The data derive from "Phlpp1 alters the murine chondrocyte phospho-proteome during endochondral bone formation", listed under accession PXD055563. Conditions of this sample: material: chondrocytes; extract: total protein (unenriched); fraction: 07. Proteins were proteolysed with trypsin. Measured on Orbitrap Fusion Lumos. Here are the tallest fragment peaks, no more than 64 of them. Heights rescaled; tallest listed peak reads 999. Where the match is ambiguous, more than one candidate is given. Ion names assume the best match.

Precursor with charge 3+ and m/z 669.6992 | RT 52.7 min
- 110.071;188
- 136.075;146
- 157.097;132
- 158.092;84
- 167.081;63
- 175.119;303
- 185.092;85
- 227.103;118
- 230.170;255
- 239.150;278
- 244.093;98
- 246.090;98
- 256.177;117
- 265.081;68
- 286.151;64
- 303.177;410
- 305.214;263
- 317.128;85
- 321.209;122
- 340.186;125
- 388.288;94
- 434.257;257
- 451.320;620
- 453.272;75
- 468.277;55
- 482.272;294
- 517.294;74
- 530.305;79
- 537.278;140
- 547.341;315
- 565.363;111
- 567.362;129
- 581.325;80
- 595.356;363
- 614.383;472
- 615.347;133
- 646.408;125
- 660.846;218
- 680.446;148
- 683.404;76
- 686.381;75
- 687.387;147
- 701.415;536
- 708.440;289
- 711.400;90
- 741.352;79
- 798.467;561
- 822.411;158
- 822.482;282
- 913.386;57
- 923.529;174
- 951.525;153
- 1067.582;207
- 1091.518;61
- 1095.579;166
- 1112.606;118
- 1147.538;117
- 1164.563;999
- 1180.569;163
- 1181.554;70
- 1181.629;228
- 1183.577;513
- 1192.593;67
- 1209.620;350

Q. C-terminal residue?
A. K, that is, lysine.

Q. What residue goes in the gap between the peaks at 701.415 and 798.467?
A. The residue matching the gap of 97.052 is proline (P), residue mass 97.053.

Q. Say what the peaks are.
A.
136.075 Y immonium
239.150 b2-NH3
256.177 b2
305.214 tag ion
340.186 internal-PEI
451.320 y1
453.272 internal-PEII
482.272 b4
567.362 a5
595.356 b5
614.383 y2
680.446 a6
683.404 y3-H2O
701.415 y3
708.440 b6
798.467 y4
822.482 b7
923.529 a8
951.525 b8
1067.582 a10
1095.579 b10
1181.629 a11
1192.593 b11-NH3
1209.620 b11

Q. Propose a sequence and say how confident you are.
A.
1. VRPEIINESGNPSYK[TMTpro]	0.99